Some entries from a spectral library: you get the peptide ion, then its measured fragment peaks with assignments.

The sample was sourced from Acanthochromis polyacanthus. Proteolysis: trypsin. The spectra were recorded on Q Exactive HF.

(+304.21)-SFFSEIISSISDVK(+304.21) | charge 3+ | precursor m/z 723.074
102.06 158 immonium E
133.09 176
136.08 59
139.09 135
141.09 62
143.10 269
145.11 244
147.11 149
149.12 196
160.09 128
161.11 131
163.10 267
173.13 109 int IS-CO
175.12 119
194.12 136
201.12 130 int IS
201.18 740
203.18 109
205.19 241
219.19 514
223.20 200
305.21 181 whole tag
379.15 145
392.25 56 b1
418.29 111
451.32 798 y1
529.39 201
539.31 176 b2
550.38 364 y2
665.41 163 y3
686.38 197 b3
752.44 500 y4
755.39 120 b4-H2O
766.46 57
884.44 111 b5-H2O
902.45 999 b5
1015.54 513 b6
1039.58 66 y7
1040.55 105
1128.62 58 b7
Estimated probability: 0.99

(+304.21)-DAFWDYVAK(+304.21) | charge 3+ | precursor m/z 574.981
101.07 81
104.05 58
110.07 336
130.06 72
136.08 999 immonium Y
139.09 193
141.09 73
141.10 83
143.10 266
145.11 256
147.11 288
149.12 163
157.10 176
159.09 364 immonium W
159.10 63
160.09 168
161.11 229
162.09 74
163.10 146
165.12 65
166.10 140
201.18 944
203.18 176
205.19 371
215.12 54
219.19 564
221.19 142
223.20 158
285.09 55
302.11 57
305.21 253 whole tag
418.29 179
420.24 246 b1
451.31 710 y1
491.27 163 b2
508.33 64
522.35 454 y2
550.38 64
638.34 252 b3
939.45 458 b5
Estimated probability: 0.99